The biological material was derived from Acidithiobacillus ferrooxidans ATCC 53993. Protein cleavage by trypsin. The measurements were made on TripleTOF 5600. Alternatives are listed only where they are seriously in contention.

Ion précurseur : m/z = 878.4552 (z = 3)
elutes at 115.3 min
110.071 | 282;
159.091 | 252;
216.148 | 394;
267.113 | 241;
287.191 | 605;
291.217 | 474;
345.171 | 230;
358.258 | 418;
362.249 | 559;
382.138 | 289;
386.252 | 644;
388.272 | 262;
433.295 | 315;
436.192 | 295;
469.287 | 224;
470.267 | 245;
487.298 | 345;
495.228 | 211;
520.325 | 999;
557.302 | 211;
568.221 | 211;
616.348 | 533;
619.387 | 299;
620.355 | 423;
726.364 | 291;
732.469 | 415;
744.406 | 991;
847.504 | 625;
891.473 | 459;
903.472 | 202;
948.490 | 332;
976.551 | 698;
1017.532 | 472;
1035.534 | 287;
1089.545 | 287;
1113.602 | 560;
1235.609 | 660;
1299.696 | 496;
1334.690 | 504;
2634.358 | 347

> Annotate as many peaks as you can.
| m/z | ion |
|---|---|
| 291.217 | y_1 +K[iTRAQ4plex] |
| 362.249 | y_2 +A |
| 433.295 | y_3 +A |
| 520.325 | y_4 +S |
| 619.387 | y_5 +V |
| 732.469 | y_6 +L |
| 847.504 | y_7 +D |
| 976.551 | y_8 +E |
| 1113.602 | y_9 +H |
| 557.302 | y_9^2+ |
| 1299.696 | y_10 +W |
| 216.148 | b_1 +[iTRAQ4plex]-A |
| 386.252 | b_3 +AV |
| 487.298 | b_4 +T |
| 616.348 | b_5 +E |
| 744.406 | b_6 +Q |
| 891.473 | b_7 +F |
| 948.490 | b_8 +G |
| 1035.534 | b_9 +S |
| 1235.609 | b_11 +AE |
| 1334.690 | b_12 +V |
| 469.287 | b_4-18 |
| 1017.532 | b_9-18 |
| 1089.545 | b_10-17 |
| 358.258 | a_3 |
| 382.138 | int HED |
| 568.221 | int WHED |
| 110.071 | Imm-H |
| 159.091 | Imm-W |

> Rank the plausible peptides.
[iTRAQ4plex]-AAVTEQFGSAEVWHEDLVSAAK[iTRAQ4plex] (confidence 99%)